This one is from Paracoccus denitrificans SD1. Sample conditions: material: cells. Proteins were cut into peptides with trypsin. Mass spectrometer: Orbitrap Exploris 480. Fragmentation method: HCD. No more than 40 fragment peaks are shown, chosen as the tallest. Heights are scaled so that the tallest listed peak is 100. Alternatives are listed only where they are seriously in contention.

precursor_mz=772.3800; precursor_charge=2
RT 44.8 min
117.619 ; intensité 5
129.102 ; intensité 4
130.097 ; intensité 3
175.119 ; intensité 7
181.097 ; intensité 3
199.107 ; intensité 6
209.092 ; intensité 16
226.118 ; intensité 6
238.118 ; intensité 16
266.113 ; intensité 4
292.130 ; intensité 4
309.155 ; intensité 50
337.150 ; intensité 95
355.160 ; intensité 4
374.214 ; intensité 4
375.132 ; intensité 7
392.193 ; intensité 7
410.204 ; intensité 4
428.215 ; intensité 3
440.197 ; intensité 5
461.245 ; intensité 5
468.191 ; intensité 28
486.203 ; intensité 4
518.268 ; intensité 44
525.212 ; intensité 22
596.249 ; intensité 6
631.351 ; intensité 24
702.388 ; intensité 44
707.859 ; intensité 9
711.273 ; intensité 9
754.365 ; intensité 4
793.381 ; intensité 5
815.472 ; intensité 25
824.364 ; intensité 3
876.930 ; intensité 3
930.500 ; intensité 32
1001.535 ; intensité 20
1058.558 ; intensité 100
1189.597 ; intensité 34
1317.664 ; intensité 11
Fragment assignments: 1058.558 = y11, 337.150 = b4-H2O, 518.268 = y5, 702.388 = y7, 1189.597 = y12, 930.500 = y9, 468.191 = b5-H2O, 815.472 = y8, 631.351 = y6, 525.212 = b6-H2O, 1001.535 = y10, 209.092 = b2-H2O, 1317.664 = y14, 711.273 = b8-H2O, 707.859 = y15^2, 375.132 = MGAD internal, 175.119 = y1, 199.107 = a2, 596.249 = b7-H2O, 226.118 = PGA internal, 461.245 = y4, 266.113 = b3-H2O, 355.160 = b4, 374.214 = y3, 486.203 = b5, 824.364 = b9-H2O
First choice: EPGAMGADIAIGSAQR, 0.99
Formula: C63H106N20O23S
Mass error: -0.4 ppm
Bonds covered: 13 of 15
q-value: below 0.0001
Protein match: Glycine dehydrogenase (decarboxylating) (gcvP, A1B4J2)
Location: 253-268
Organism: Paracoccus denitrificans
Precursor neutral mass: 1542.745 Da
Stretches of unproven order: G3-A4, A14-Q15